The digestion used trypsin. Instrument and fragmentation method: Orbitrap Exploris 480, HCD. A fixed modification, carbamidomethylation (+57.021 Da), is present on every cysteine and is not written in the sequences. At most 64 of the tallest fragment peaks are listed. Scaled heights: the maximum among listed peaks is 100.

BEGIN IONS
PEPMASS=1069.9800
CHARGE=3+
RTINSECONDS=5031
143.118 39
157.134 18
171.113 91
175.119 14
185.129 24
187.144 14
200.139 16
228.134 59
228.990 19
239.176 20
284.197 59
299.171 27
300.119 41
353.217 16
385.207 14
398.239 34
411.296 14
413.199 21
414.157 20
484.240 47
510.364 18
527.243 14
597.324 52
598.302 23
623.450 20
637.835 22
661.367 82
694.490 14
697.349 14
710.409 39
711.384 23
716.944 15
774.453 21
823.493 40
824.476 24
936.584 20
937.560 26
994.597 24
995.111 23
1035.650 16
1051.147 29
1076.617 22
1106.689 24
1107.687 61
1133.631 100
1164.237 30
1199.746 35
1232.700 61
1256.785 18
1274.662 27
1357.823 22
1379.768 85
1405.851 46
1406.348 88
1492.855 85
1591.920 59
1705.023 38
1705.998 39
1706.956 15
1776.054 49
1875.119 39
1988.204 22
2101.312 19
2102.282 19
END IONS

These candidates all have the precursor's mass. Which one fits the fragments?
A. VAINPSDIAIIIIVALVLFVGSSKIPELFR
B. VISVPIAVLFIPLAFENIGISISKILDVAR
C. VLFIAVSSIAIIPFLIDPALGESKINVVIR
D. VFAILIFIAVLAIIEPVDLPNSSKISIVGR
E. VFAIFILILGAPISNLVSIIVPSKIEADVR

It's A: VAINPSDIAIIIIVALVLFVGSSKIPELFR. Number of matched b and y ions: 23 for A, 1 for B, 1 for C, 1 for D and 1 for E.

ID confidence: high, 99%
What each peak is: y10 (1133.63); b2 (171.11); y26^2 isotope (1406.35); y13 (1492.86); y12 (1379.77); y5 (661.37); y20^2 (1107.69); y11 (1232.70); int(IN) (228.13); b3 (284.20); y14 (1591.92); int(PSDIAI) (597.32); y16 (1776.05); int(PSDIA) (484.24); y26^2 (1405.85); int(PSD) (300.12); a2 (143.12); y17 (1875.12); y15 (1705.02); y22^2 (1199.75); b4 (398.24); y21^2 (1164.24); y19^2 (1051.15); int(AIN) (299.17); int(AI) (185.13); y18^2 (994.60); y9 (1076.62); y18 (1988.20); y6 (774.45); int(AI-CO) (157.13); int(IN-CO) (200.14); int(IAII) (411.30); b7 (697.35); y1 (175.12)